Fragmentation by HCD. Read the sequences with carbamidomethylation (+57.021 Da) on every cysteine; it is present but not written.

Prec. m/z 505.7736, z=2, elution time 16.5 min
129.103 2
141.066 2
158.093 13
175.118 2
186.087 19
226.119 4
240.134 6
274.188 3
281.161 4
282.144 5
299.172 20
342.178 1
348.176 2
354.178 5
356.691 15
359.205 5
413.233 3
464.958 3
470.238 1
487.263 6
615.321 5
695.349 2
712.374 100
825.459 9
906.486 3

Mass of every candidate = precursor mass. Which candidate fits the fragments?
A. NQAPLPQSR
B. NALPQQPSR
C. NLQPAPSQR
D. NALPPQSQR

Chosen: B (NALPQQPSR).

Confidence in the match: near certain, 99%
Matched peaks: y1 +R 175.118, y3 +PS 359.205, y4 +Q 487.263, y5 +Q 615.321, y6 +P 712.374, y6²⁺ 356.691, y7 +L 825.459, y7²⁺ 413.233, b2 +NA 186.087, b3 +L 299.172, y3-NH3 342.178, y4-NH3 470.238, y6-NH3 695.349, y6-NH3²⁺ 348.176, b3-H2O 281.161, b3-NH3 282.144, a2 158.093, int. PQ 226.119, int. PQQ 354.178